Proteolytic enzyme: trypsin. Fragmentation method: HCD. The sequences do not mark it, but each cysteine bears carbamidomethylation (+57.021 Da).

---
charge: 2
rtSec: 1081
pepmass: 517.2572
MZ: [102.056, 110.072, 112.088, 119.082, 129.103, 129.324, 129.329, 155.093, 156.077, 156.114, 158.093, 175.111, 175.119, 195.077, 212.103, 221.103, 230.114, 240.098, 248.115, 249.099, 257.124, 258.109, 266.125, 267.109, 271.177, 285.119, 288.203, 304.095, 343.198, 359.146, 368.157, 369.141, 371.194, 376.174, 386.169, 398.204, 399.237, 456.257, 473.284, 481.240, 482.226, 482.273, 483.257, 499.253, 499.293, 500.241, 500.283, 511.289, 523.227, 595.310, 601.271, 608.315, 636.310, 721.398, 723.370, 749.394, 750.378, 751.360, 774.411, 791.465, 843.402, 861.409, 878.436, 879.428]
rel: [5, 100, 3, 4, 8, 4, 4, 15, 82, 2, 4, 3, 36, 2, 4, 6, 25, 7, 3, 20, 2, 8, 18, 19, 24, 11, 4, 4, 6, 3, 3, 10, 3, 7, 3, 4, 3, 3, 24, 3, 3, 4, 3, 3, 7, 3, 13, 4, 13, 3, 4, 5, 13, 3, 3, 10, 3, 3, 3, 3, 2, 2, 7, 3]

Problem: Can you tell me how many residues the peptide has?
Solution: A total of 8 residues.

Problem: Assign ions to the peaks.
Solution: imm H (110.07), y1 (156.08), int QE-CO (230.11), b2-NH3 (249.10), y2-H2O (267.11), b2 (266.13), b5 (636.31), b4 (523.23), y2 (285.12), b6 (749.39), int QE (258.11), b7 (878.44), int QE-H2O (240.10), b3-H2O (376.17), a5 (608.32), imm E (102.06), y3 (398.20), y4 (511.29), int QQE (386.17), b2-H2O (248.12), y7-NH3 (879.43), int QEL (371.19), y6-H2O (750.38), int QQE-H2O (368.16), a6 (721.40), int QQEL (499.25), y6-NH3 (751.36), int QQ (257.12), b7-NH3 (861.41)

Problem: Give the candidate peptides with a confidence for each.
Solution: HQQELLEH
Conf.: 99%